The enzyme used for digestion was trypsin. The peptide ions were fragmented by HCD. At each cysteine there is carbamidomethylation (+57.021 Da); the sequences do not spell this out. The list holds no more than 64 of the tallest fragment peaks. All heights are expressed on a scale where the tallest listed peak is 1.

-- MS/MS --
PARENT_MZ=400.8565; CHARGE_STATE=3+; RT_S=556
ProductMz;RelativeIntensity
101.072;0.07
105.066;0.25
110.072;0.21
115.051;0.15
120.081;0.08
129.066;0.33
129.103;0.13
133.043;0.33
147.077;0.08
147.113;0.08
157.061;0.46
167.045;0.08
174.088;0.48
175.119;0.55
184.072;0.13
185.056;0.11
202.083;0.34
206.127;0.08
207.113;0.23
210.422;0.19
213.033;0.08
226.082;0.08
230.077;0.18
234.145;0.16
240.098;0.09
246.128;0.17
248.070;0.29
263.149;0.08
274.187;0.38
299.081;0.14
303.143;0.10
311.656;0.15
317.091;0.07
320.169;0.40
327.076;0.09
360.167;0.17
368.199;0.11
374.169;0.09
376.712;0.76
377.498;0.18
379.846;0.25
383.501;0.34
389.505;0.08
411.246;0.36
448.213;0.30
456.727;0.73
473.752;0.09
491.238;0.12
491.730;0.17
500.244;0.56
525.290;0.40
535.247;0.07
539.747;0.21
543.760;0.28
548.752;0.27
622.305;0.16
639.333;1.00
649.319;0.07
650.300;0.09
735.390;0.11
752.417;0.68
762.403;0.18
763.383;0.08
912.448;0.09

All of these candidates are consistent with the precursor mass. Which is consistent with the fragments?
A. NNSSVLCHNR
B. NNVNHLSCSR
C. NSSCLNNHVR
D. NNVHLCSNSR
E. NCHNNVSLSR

C
Matched b and y ions stand at 2 for A, 4 for B, 15 for C, 2 for D and 2 for E.

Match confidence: 99%
What each peak is:
- y1, 175.119
- y2, 274.187
- y3, 411.246
- y3++, 206.127
- y4, 525.290
- y4++, 263.149
- y5, 639.333
- y5++, 320.169
- y6, 752.417
- y6++, 376.712
- y7, 912.448
- y7++, 456.727
- y8++, 500.244
- y9++, 543.760
- b2, 202.083
- y5-NH3, 622.305
- y5-NH3++, 311.656
- y6-NH3, 735.390
- y6-NH3++, 368.199
- y7-NH3++, 448.213
- y8-H2O++, 491.238
- y8-NH3++, 491.730
- y9-NH3++, 535.247
- b2-H2O, 184.072
- b2-NH3, 185.056
- a2, 174.088
- int. SC, 248.070
- H immonium, 110.072
- C(cam) immonium, 133.043